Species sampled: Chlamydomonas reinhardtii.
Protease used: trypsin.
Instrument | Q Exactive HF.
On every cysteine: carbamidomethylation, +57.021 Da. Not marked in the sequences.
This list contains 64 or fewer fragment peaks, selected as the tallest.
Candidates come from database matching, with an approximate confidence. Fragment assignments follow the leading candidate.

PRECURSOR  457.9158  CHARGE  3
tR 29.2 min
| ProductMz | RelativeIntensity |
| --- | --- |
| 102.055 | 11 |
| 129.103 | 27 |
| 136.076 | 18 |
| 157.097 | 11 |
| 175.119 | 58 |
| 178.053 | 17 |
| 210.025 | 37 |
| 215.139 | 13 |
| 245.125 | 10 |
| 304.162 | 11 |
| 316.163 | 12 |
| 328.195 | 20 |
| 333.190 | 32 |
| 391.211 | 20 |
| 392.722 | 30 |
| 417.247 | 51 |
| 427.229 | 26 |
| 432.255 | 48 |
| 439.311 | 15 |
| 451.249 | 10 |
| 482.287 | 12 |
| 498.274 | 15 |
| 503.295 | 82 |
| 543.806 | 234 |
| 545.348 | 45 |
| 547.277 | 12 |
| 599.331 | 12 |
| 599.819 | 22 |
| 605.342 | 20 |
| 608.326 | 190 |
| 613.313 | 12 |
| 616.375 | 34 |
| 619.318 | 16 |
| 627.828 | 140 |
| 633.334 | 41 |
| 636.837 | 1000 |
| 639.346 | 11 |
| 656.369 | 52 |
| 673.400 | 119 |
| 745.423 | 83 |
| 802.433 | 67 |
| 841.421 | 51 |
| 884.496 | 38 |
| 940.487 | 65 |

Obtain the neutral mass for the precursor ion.
M = (m/z − 1.00728) × 3 = 1370.726 Da.

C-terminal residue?
The residue is arginine (R).

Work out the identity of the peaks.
[(175.119, "y1 +R"), (333.190, "y3 +AS"), (432.255, "y4 +V"), (503.295, "y5 +A"), (616.375, "y6 +L"), (745.423, "y7 +E"), (543.806, "y10(2+) +GQR"), (608.326, "y11(2+) +E"), (636.837, "y12(2+) +G"), (157.097, "b2 +VG"), (940.487, "b9"), (245.125, "y2-17"), (316.163, "y3-17"), (884.496, "y8-17"), (599.819, "y11-17(2+)"), (627.828, "y12-18(2+)"), (129.103, "a2"), (102.055, "imm(E)")]

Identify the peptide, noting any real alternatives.
1. VGEGQRELAVASR, 99%

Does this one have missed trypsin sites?
1 missed, following R6.

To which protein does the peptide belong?
t-SNARE coiled-coil homology domain-containing protein (CHLRE_01g010700v5, A0A2K3E5E3), residues 273 to 285.

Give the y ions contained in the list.
y1, y3, y4, y5, y6, y7, y10, y11 and y12.